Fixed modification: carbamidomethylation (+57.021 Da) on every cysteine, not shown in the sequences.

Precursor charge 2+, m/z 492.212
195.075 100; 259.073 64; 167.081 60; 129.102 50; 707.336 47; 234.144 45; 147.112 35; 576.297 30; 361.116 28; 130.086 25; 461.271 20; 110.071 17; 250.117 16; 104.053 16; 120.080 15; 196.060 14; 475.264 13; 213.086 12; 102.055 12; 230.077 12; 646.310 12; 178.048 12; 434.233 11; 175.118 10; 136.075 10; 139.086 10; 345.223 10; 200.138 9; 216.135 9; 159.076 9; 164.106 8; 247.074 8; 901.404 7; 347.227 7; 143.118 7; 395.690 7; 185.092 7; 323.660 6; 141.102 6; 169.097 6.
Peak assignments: 102.055 (a1) | 104.053 (imm(M)) | 129.102 (y1-18) | 130.086 (y1-17) | 147.112 (y1) | 213.086 (b2-64) | 216.135 (y2-18) | 234.144 (y2) | 259.073 (b2-18) | 347.227 (y3) | 361.116 (internal MDN) | 461.271 (y4) | 576.297 (y5) | 707.336 (y6)
Best match: EM(+15.99)MDNLSK - 0.99
Mods: oxidation on M2
Formula: C38H66N10O16S2
Calculated mass: 982.4100 Da
Backbone bonds with an ion: 6 of 7
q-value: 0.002
Observed mass: 982.409 Da
Order taken from the database: E1-M2

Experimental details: Proteins were subjected to digestion with trypsin. The mass spectrometer used for acquisition was Q Exactive. Note that fragments of known charge are reported as if singly charged.